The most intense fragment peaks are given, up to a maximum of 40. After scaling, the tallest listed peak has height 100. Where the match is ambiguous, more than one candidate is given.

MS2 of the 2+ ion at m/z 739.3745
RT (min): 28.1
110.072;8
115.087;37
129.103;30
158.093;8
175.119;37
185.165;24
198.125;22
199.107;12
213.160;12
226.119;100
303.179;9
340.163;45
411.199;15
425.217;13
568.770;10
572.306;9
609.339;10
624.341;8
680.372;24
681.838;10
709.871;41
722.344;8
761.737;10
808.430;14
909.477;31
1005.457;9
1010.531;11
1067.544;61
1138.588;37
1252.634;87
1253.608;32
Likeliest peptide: PQNAGTTQAALSYR (prob. 99%)
Modified residues: none; Calculated mass: 1476.7321 Da; Precursor mass error: +1.6 ppm; Explained intensity: 67%; Backbone bonds with an ion: 10 of 13; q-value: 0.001; From protein: Lipoprotein (MXAN_0962, Q1DDQ0); Organism: Myxococcus xanthus; Observed mass: 1476.734 Da; Stretches of unproven order: P1-Q2, A10-L11, S12-Y13
Identified fragments: 158.093 is y1-NH3, 175.119 is y1, 198.125 is a2, 226.119 is b2, 340.163 is b3, 411.199 is b4, 425.217 is y3, 609.339 is y5, 680.372 is y6, 681.838 is y13-H2O++, 808.430 is y7, 909.477 is y8, 1010.531 is y9, 1067.544 is y10, 1138.588 is y11, 1252.634 is y12

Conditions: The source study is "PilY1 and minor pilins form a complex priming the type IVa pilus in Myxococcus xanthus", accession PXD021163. The origin of the sample is Myxococcus xanthus DK 1622. The sample: strain: DK1622 derivative. Proteins were digested with trypsin. The instrument in this experiment was Q Exactive.